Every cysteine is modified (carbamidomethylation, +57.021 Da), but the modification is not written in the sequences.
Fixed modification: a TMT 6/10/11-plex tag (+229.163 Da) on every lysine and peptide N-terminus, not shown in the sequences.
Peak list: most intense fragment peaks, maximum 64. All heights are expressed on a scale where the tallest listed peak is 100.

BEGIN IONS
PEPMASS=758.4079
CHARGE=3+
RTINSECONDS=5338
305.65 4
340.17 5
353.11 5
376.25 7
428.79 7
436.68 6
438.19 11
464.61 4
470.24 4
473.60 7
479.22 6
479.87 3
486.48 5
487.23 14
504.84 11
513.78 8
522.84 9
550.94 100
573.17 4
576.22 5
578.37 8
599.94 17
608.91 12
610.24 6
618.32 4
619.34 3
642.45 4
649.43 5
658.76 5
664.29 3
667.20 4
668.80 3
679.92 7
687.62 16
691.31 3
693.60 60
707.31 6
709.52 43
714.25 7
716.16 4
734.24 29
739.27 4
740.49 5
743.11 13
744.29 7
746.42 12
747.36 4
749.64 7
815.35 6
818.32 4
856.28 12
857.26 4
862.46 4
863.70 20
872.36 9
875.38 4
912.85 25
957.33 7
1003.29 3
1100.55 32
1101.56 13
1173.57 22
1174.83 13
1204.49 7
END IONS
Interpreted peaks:
y1 +K 376.25
y4 +VSS 649.43
y5 +P 746.42
y6 +S[-18.0106] 815.35
y7 +G 872.36
y9 +PM 1100.55
y9^2 550.94
y11^2 +SE 658.76
y12^2 +T 709.52
b3 +EVD 573.17
b5 +GL 743.11
b6 +L 856.28
b7 +T 957.33
b8^2 +S 522.84
b9 +E 1173.57
b15^2 862.46
b9-18^2 578.37
b5 iso1 744.29
y5 iso1 747.36
b6 iso1 857.26
y9 iso1 1101.56
Peptide candidates:
1. EVDGLLTSEPMGS[-18.0106]PVSSK | very likely, 90%
Matched intensity: 46%
Bond coverage: 12 of 17
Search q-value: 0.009
Protein's organism: Homo sapiens
Order taken from the database: E1-D3, G4-L5, P10-M11

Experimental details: Material from Homo sapiens was analysed. Sample details: strain: HEK293T; material: cells; extract: phosphopeptide enrichment (Fe-NTA); fraction: 5. Digestion of the proteins employed trypsin. Instrument: Orbitrap Fusion Lumos (fragmentation by CID). Low-resolution MS/MS; allow 0.5 m/z on fragment masses.